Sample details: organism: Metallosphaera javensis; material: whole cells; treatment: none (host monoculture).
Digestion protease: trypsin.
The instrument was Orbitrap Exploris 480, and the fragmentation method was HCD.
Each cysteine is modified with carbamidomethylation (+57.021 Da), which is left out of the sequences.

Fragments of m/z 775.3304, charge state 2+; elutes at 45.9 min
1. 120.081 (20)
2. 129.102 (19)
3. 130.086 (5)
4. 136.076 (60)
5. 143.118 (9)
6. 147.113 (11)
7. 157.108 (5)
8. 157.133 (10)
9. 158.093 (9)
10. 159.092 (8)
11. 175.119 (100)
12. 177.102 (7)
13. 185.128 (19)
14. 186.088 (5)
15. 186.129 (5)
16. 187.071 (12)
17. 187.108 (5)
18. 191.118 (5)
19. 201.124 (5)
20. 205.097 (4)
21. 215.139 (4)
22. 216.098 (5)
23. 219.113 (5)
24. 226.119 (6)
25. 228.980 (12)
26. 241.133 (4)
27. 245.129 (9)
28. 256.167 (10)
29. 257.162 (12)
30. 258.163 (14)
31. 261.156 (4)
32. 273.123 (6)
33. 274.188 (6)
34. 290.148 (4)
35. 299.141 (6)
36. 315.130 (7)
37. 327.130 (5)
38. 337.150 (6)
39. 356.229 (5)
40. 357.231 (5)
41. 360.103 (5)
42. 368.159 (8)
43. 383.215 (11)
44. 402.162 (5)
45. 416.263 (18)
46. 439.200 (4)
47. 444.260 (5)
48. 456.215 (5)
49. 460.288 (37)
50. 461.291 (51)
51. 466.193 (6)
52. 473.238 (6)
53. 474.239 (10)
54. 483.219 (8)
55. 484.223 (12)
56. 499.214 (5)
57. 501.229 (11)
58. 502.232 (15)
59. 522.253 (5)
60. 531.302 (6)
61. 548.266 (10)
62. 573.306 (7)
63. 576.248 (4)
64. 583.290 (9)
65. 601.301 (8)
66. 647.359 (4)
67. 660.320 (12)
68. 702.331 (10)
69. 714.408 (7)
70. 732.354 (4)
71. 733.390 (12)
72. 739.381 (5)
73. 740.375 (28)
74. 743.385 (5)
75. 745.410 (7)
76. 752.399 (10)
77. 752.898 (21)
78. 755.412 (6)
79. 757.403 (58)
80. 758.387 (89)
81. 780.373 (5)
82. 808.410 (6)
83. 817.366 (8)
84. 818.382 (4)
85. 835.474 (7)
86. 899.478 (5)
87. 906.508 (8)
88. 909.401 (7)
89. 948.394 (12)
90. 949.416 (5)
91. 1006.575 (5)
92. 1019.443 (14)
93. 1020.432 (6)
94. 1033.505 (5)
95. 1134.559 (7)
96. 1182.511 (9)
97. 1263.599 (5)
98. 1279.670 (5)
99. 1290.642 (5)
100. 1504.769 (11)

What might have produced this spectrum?
GFYYAMDGFN(+0.98)HAR (strong)

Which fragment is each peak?
| m/z | ion |
|---|---|
| 120.081 | imm F |
| 136.076 | imm Y |
| 157.108 | y1-H2O |
| 158.093 | y1-NH3 |
| 175.119 | y1 |
| 177.102 | a2 |
| 205.097 | b2 |
| 368.159 | b3 |
| 383.215 | y3 |
| 466.193 | y8-NH3++ |
| 702.331 | y6 |
| 817.366 | y7 |
| 948.394 | y8 |
| 1019.443 | y9 |
| 1182.511 | y10 |

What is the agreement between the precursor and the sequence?
Calculated m/z: 775.3301; error: +0.4 ppm.